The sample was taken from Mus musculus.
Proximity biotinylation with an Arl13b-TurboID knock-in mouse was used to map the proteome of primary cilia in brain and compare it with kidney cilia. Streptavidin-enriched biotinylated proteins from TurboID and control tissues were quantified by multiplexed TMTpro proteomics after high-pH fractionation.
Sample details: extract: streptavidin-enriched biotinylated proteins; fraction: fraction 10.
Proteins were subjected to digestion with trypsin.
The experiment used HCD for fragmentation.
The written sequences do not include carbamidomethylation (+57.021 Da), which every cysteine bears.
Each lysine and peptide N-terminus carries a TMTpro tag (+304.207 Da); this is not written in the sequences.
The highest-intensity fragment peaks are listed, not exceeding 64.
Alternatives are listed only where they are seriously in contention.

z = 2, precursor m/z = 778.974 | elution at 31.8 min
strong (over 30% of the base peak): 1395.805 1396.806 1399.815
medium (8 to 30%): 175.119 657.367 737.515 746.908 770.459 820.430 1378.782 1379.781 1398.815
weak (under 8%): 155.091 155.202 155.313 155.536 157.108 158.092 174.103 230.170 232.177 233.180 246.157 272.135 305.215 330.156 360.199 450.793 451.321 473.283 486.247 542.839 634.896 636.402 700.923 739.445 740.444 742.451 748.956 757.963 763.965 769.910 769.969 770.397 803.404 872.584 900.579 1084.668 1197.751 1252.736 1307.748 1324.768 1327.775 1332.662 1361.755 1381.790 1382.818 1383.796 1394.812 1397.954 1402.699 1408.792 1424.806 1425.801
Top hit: KYPSLANR - 99%
Calculated mass: 1555.9332 Da
Matched intensity: 23%
Bonds covered: 6 of 7
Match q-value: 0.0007
Species: Mus musculus
Residues whose order the peaks leave open: P3-S4
Ion assignments: y1-H2O (157.108) | y1-NH3 (158.092) | y1 (175.119) | y2-NH3 (272.135) | tag ion (305.215) | y3 (360.199) | y4 (473.283) | b4^2+ (542.839) | b6^2+ (634.896) | y6 (657.367) | b1 (737.515) | prec-H2O^2+ (769.969) | prec-NH3^2+ (770.459) | y7-NH3 (803.404) | y7 (820.430) | a2 (872.584) | b2 (900.579) | b4 (1084.668) | b5 (1197.751) | b7 (1382.818)